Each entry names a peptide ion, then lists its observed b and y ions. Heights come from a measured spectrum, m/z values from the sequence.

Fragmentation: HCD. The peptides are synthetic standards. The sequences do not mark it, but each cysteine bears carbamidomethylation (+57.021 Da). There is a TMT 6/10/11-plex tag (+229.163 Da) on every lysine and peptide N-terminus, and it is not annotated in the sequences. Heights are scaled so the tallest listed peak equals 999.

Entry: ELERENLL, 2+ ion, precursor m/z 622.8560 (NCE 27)
m/z 132.102: 40 (y1)
m/z 245.186: 120 (y2)
m/z 359.213: 300 (b1)
m/z 379.224: 190 (b4^2+)
m/z 443.745: 180 (b5^2+)
m/z 472.297: 110 (b2)
m/z 500.767: 420 (b6^2+)
m/z 557.309: 999 (b7^2+)
m/z 601.339: 529 (b3)
m/z 644.373: 310 (y5)
m/z 773.415: 60 (y6)
m/z 886.499: 190 (y7)

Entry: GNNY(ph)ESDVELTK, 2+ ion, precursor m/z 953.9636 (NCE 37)
m/z 287.192: 360 (b1)
m/z 376.276: 999 (y1)
m/z 401.235: 410 (b2)
m/z 477.323: 739 (y2)
m/z 515.278: 400 (b3)
m/z 590.407: 549 (y3)
m/z 719.450: 270 (y4)
m/z 758.307: 160 (b4)
m/z 818.518: 350 (y5)
m/z 887.350: 140 (b5)
m/z 933.545: 60 (y6)
m/z 974.382: 70 (b6)
m/z 1020.577: 80 (y7)
m/z 1089.409: 340 (b7)
m/z 1149.620: 50 (y8)
m/z 1188.477: 70 (b8)
m/z 1317.520: 100 (b9)

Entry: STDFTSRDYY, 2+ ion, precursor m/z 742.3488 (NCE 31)
m/z 182.081: 80 (y1)
m/z 317.202: 140 (b1)
m/z 345.145: 80 (y2)
m/z 418.250: 70 (b2)
m/z 512.767: 230 (b7^2+)
m/z 533.277: 999 (b3)
m/z 570.280: 989 (b8^2+)
m/z 616.273: 40 (y4)
m/z 651.812: 220 (b9^2+)
m/z 680.345: 290 (b4)
m/z 703.305: 60 (y5)
m/z 781.393: 290 (b5)
m/z 804.352: 70 (y6)
m/z 868.425: 120 (b6)
m/z 951.421: 739 (y7)
m/z 1066.448: 90 (y8)
m/z 1167.495: 150 (y9)

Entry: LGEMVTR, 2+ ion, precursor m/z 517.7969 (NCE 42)
m/z 175.119: 809 (y1)
m/z 276.167: 90 (y2)
m/z 343.254: 140 (b1)
m/z 375.235: 60 (y3)
m/z 400.276: 110 (b2)
m/z 506.276: 310 (y4)
m/z 529.318: 999 (b3)
m/z 635.318: 20 (y5)
m/z 660.359: 859 (b4)
m/z 692.340: 290 (y6)
m/z 759.427: 240 (b5)

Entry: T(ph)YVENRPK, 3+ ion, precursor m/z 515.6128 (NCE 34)
m/z 237.168: 80 (y2^2+)
m/z 315.218: 30 (y3^2+)
m/z 372.240: 999 (y4^2+)
m/z 376.276: 100 (y1)
m/z 411.184: 120 (b1)
m/z 436.761: 150 (y5^2+)
m/z 473.328: 519 (y2)
m/z 486.295: 100 (y6^2+)
m/z 536.755: 100 (b6^2+)
m/z 567.827: 340 (y7^2+)
m/z 574.248: 20 (b2)
m/z 673.316: 80 (b3)
m/z 802.359: 130 (b4)

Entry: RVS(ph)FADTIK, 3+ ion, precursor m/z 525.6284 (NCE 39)
m/z 193.639: 200 (b1^2+)
m/z 243.174: 40 (b2^2+)
m/z 326.673: 60 (b3^2+)
m/z 376.276: 999 (y1)
m/z 386.271: 100 (b1)
m/z 400.207: 20 (b4^2+)
m/z 485.340: 50 (b2)
m/z 489.360: 380 (y2)
m/z 493.239: 70 (b6^2+)
m/z 590.407: 529 (y3)
m/z 705.434: 270 (y4)
m/z 776.472: 110 (y5)
m/z 923.540: 40 (y6)

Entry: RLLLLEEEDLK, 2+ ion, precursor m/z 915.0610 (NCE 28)
m/z 376.276: 450 (y1)
m/z 386.271: 240 (b1)
m/z 484.329: 30 (b6^2+)
m/z 489.360: 999 (y2)
m/z 499.355: 60 (b2)
m/z 604.387: 130 (y3)
m/z 612.439: 50 (b3)
m/z 670.885: 100 (b9^2+)
m/z 725.523: 80 (b4)
m/z 733.429: 100 (y4)
m/z 862.472: 140 (y5)
m/z 967.650: 130 (b6)
m/z 991.515: 90 (y6)
m/z 1096.693: 160 (b7)
m/z 1104.599: 110 (y7)
m/z 1217.683: 100 (y8)
m/z 1225.735: 100 (b8)
m/z 1330.767: 60 (y9)
m/z 1340.762: 839 (b9)
m/z 1443.851: 110 (y10)
m/z 1453.846: 50 (b10)

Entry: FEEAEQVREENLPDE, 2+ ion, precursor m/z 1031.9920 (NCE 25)
m/z 360.140: 330 (y3)
m/z 377.239: 80 (b1)
m/z 473.224: 50 (y4)
m/z 506.281: 110 (b2)
m/z 587.267: 20 (y5)
m/z 609.819: 30 (b8^2+)
m/z 635.324: 110 (b3)
m/z 674.341: 40 (b9^2+)
m/z 706.361: 40 (b4)
m/z 738.862: 130 (b10^2+)
m/z 795.883: 120 (b11^2+)
m/z 835.404: 80 (b5)
m/z 852.426: 709 (b12^2+)
m/z 900.952: 60 (b13^2+)
m/z 958.465: 999 (b14^2+)
m/z 963.462: 40 (b6)
m/z 1001.453: 50 (y8)
m/z 1062.531: 50 (b7)
m/z 1100.522: 20 (y9)
m/z 1228.580: 30 (y10)
m/z 1428.660: 20 (y12)

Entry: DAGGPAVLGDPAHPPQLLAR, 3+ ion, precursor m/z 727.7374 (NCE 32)
m/z 175.119: 40 (y1)
m/z 246.156: 10 (y2)
m/z 345.197: 30 (b1)
m/z 349.221: 20 (y6^2+)
m/z 359.240: 10 (y3)
m/z 397.748: 250 (y7^2+)
m/z 416.234: 20 (b2)
m/z 466.277: 180 (y8^2+)
m/z 472.324: 10 (y4)
m/z 473.256: 20 (b3)
m/z 501.796: 10 (y9^2+)
m/z 530.277: 80 (b4)
m/z 550.322: 410 (y10^2+)
m/z 607.836: 20 (y11^2+)
m/z 636.346: 30 (y12^2+)
m/z 692.888: 30 (y13^2+)
m/z 694.362: 210 (b13^2+)
m/z 697.436: 110 (y6)
m/z 698.367: 230 (b6)
m/z 742.423: 10 (y14^2+)
m/z 742.888: 20 (b14^2+)
m/z 794.488: 999 (y7)
m/z 797.435: 250 (b7)
m/z 855.444: 20 (b16^2+)
m/z 910.520: 90 (b8)
m/z 911.986: 10 (b17^2+)
m/z 919.008: 10 (y19^2+)
m/z 931.547: 80 (y8)
m/z 967.541: 40 (b9)
m/z 968.528: 20 (b18^2+)
m/z 1002.584: 30 (y9)
m/z 1004.047: 20 (b19^2+)
m/z 1082.568: 430 (b10)
m/z 1099.637: 120 (y10)
m/z 1214.664: 10 (y11)
m/z 1250.658: 160 (b12)
m/z 1271.686: 40 (y12)
m/z 1384.770: 20 (y13)
m/z 1387.717: 20 (b13)

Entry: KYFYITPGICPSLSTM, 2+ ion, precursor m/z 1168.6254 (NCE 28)
m/z 150.058: 10 (y1)
m/z 251.106: 40 (y2)
m/z 338.138: 20 (y3)
m/z 538.254: 10 (y5)
m/z 587.428: 70 (b1)
m/z 635.307: 689 (y6)
m/z 714.918: 140 (b8^2+)
m/z 750.491: 70 (b2)
m/z 771.460: 330 (b9^2+)
m/z 795.338: 410 (y7)
m/z 851.476: 879 (b10^2+)
m/z 897.560: 100 (b3)
m/z 900.002: 30 (b11^2+)
m/z 943.518: 340 (b12^2+)
m/z 1000.060: 310 (b13^2+)
m/z 1043.576: 270 (b14^2+)
m/z 1060.623: 160 (b4)
m/z 1062.496: 619 (y10)
m/z 1094.100: 90 (b15^2+)
m/z 1163.543: 180 (y11)
m/z 1173.707: 490 (b5)
m/z 1274.755: 999 (b6)
m/z 1428.829: 50 (b8)
m/z 1541.913: 300 (b9)
m/z 1701.944: 190 (b10)

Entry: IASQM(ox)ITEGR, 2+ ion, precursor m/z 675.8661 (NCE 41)
m/z 175.119: 460 (y1)
m/z 232.140: 999 (y2)
m/z 343.254: 689 (b1)
m/z 361.183: 220 (y3)
m/z 414.291: 420 (b2)
m/z 462.231: 150 (y4)
m/z 501.323: 350 (b3)
m/z 575.315: 170 (y5)
m/z 629.382: 659 (b4)
m/z 776.417: 120 (b5)
m/z 889.501: 20 (b6)
m/z 937.441: 10 (y8)
m/z 1008.478: 20 (y9)